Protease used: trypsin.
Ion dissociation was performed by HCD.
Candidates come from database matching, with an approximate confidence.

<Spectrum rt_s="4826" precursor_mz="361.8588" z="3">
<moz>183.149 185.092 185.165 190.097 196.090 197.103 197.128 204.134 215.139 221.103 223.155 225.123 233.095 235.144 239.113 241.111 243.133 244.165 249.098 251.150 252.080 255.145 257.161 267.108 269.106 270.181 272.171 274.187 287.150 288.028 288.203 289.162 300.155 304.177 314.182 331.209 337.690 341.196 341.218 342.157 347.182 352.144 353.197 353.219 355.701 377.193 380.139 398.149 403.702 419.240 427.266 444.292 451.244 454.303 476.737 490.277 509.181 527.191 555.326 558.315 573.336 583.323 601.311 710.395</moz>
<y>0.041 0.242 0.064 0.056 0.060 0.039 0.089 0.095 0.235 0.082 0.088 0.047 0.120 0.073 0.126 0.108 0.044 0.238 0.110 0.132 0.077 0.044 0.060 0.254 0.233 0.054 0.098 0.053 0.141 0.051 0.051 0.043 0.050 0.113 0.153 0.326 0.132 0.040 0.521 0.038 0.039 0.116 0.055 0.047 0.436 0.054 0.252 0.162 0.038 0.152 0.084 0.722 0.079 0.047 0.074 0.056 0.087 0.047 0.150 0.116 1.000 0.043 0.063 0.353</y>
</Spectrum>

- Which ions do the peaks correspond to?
  573.336 is y5 | 444.292 is y4 | 355.701 is y6^2 | 710.395 is y6 | 331.209 is y3 | 267.108 is int. HE | 380.139 is int. EMH-H2O | 215.139 is a2 | 269.106 is int. MH | 398.149 is int. EMH | 314.182 is y3-NH3 | 555.326 is y5-H2O | 239.113 is int. HE-CO | 249.098 is int. HE-H2O | 241.111 is int. MH-CO | 427.266 is y4-NH3 | 476.737 is y8-H2O^2 | 257.161 is y2-NH3 | 270.181 is int. LGV | 274.187 is y2 | 300.155 is int. ELG | 527.191 is int. EMHE | 225.123 is b2-H2O | 243.133 is b2

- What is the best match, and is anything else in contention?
  LEMHELGVR
ID confidence: 99%

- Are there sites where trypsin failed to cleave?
  It has none.

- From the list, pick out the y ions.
  y2, y3, y4, y5 and y6.